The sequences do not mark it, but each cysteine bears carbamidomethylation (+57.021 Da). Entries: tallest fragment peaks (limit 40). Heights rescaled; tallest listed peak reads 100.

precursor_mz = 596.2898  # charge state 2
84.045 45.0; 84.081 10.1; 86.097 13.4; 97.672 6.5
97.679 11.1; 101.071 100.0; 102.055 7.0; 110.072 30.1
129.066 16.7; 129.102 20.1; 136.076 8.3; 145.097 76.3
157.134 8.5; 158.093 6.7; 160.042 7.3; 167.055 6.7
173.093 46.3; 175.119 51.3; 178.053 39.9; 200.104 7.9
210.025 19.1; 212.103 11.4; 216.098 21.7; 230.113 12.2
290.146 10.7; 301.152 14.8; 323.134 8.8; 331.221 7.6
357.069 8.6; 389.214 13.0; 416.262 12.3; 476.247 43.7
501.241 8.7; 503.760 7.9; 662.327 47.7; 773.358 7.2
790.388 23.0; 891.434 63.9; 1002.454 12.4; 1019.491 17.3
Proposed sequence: TAQTQWSVDR
ID confidence: 99%
Modified residues: none; Theoretical neutral mass: 1190.5680 Da; Explained intensity: 68%; Protein match: Uncharacterized protein (LtaPh_2315100, A0A640KIB6); Residues: 696-705; Species: Leishmania tarentolae; Precursor neutral mass: 1190.565 Da
Annotation:
84.045 45.0 immonium Q-NH3; 84.081 10.1 ?; 86.097 13.4 ?; 97.672 6.5 ?
97.679 11.1 ?; 101.071 100.0 immonium Q; 102.055 7.0 ?; 110.072 30.1 ?
129.066 16.7 ?; 129.102 20.1 ?; 136.076 8.3 ?; 145.097 76.3 a2
157.134 8.5 ?; 158.093 6.7 y1-NH3; 160.042 7.3 ?; 167.055 6.7 ?
173.093 46.3 b2; 175.119 51.3 y1; 178.053 39.9 ?; 200.104 7.9 int(AQ)
210.025 19.1 ?; 212.103 11.4 int(QT-H2O); 216.098 21.7 ?; 230.113 12.2 int(QT)
290.146 10.7 y2; 301.152 14.8 b3; 323.134 8.8 ?; 331.221 7.6 ?
357.069 8.6 ?; 389.214 13.0 y3; 416.262 12.3 ?; 476.247 43.7 y4
501.241 8.7 y8-H2O++; 503.760 7.9 ?; 662.327 47.7 y5; 773.358 7.2 y6-NH3
790.388 23.0 y6; 891.434 63.9 y7; 1002.454 12.4 ?; 1019.491 17.3 y8

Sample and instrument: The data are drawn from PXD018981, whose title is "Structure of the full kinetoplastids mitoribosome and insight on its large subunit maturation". The study covers Leishmania tarentolae and Trypanosoma cruzi cruzi. Digestion enzyme: trypsin. Run on Q Exactive, fragmented with HCD.